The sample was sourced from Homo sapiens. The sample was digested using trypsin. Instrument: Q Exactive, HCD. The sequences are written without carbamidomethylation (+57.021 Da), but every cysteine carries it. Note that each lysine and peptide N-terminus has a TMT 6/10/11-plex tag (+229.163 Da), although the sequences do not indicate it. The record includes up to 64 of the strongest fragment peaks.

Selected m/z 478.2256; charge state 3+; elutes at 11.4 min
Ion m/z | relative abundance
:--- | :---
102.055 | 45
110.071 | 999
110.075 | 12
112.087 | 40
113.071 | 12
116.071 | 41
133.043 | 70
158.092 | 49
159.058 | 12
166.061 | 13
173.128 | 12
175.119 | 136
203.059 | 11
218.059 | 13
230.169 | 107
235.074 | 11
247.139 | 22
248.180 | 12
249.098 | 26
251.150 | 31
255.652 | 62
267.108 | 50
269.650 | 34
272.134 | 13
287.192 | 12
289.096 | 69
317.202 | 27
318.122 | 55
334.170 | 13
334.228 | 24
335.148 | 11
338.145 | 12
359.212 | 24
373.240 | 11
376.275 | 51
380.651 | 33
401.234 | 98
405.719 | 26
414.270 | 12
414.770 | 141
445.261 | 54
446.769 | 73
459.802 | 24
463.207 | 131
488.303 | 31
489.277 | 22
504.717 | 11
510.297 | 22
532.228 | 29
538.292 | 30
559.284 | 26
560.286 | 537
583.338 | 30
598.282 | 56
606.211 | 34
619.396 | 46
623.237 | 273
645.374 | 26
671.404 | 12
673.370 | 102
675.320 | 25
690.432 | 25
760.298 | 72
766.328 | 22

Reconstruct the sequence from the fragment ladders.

Precursor: m/z 478.2256; charge: 3+; neutral mass: 1431.655 Da.

y series, C-terminal end first, starting from the mass of water plus a proton (19.018):
y1 175.119: +156.101 = R
y2 335.148: +160.029 = C(+57.02)
y? 463.207: +128.059 = possibly Q, or A + G (order not shown)
y? 623.237: +160.030 = C(+57.02)
y? 760.298: +137.061 = H
End of the y ladder to MH+: 672.36 = a gap that this step does not resolve

Beginning at a proton (1.007), read the b ions from the N-terminus:
b1 317.202: +316.195 = S with the terminal +229.16
b2 445.261: +128.059 = Q
b3 560.286: +115.025 = D
b4 673.370: +113.084 = L/I

Partial sequence: SQDLHC<gap 128.059>CR. L stands for leucine or isoleucine, which have the same mass.

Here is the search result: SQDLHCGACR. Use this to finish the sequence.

The gap of 128.059 is GA, calculated 128.059.
Total: 1431.655 Da calculated, 1431.655 Da from the precursor.

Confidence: 99%
Identified fragments: 110.071: immonium H, 112.087: immonium R-NH3, 133.043: immonium C(cam), 158.092: y1-NH3, 175.119: y1, 218.059: int CG, 230.169: cleaved tag, 251.150: int LH, 289.096: int CGA, 317.202: b1, 318.122: y2-NH3, 335.148: y2, 380.651: y6^2+, 405.719: b5^2+, 445.261: b2, 463.207: y4, 560.286: b3, 606.211: y5-NH3, 623.237: y5, 645.374: a4, 673.370: b4, 760.298: y6